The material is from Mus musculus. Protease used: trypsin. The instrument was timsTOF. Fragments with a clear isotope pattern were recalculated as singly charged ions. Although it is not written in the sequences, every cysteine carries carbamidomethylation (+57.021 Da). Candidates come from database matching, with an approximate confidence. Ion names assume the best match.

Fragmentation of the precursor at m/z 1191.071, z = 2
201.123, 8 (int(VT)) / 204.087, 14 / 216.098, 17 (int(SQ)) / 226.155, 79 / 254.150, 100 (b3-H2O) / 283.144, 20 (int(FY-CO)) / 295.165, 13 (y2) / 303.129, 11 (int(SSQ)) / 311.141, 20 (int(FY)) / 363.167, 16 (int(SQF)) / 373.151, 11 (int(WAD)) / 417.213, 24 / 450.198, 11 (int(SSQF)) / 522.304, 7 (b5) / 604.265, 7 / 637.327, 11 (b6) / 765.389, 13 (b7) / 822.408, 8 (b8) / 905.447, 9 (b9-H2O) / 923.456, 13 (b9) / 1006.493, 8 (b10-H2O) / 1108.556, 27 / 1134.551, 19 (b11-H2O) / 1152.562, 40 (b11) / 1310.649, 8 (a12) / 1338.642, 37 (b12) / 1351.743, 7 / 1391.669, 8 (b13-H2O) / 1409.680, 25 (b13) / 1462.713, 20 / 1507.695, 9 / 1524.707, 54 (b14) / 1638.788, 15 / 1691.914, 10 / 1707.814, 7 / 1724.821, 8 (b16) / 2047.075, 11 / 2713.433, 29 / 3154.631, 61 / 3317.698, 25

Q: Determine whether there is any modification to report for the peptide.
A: No modification to report.

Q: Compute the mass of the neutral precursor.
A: Evaluating 2 × (m/z − 1.00728) gives 2380.127 Da.

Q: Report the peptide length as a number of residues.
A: 21 residues.

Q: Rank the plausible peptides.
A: AVTLHDQGTTQWADLSSQFYL (confidence 99%)

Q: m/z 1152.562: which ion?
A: Peak at m/z 1152.562, assigned b11: the first 11 residues (AVTLHDQGTTQ), charge 1+.

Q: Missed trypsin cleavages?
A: Missed sites: 0.

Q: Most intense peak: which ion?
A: The ion b3-H2O accounts for m/z 254.150: the first 3 residues (AVT), charge 1+ after loss of water.

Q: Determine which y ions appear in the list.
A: y2.